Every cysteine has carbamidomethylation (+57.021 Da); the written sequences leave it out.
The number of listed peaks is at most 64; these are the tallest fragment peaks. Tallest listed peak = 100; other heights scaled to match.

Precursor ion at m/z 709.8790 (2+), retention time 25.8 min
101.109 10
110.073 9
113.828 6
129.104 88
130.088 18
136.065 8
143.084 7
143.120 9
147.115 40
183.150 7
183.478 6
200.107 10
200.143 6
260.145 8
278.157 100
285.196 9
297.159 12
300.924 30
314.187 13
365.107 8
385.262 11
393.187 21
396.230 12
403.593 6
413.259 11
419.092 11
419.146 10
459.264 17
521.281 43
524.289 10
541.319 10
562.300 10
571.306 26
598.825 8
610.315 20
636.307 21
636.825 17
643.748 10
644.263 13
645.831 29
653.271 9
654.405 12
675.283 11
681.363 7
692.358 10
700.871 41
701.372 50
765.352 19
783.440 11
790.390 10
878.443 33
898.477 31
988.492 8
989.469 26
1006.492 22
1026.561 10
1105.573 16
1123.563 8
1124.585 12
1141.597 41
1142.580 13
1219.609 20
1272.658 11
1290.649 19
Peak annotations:
y1 +K	147.115
y2 +M	278.157
y3 +D	393.187
y4 +K	521.281
y5 +D	636.307
y6 +E	765.352
y7 +I	878.443
y8 +Q	1006.492
y9 +V	1105.573
y10 +N	1219.609
y10 2+	610.315
y11 +A	1290.649
y11 2+	645.831
b2 +KA	200.143
b3 +N	314.187
b4 +V	413.259
b5 +Q	541.319
b6 +I	654.405
b7 +E	783.440
b8 +D	898.477
b9 +K	1026.561
b10 +D	1141.597
b10 2+	571.306
b11 +M	1272.658
b11 2+	636.825
y1-H2O	129.104
y1-NH3	130.088
y2-H2O	260.145
y8-H2O	988.492
y8-NH3	989.469
b3-NH3	297.159
b4-NH3	396.230
b5-NH3	524.289
b10-NH3	1124.585
b10-H2O 2+	562.300
a1	101.109
a4	385.262
prec-H2O 2+	700.871
prec-NH3 2+	701.372
Putative peptide: KANVQIEDKDMK (high, 99%)
Elemental formula: C59H103N17O21S; Calculated mass: 1417.7235 Da; Precursor error: +14.0 ppm; Matched intensity: 78%; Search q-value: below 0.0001; Taxon: Carnobacterium divergens; Precursor neutral mass: 1417.743 Da; Residues whose order the peaks leave open: none

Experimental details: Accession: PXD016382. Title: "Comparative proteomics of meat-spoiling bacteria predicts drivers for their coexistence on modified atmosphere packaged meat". Sample conditions: material: bacterial cells; medium: meat simulation medium; time: exponential growth phase. Proteins were subjected to digestion with trypsin. Fragmentation by HCD; spectra measured on Q Exactive HF-X.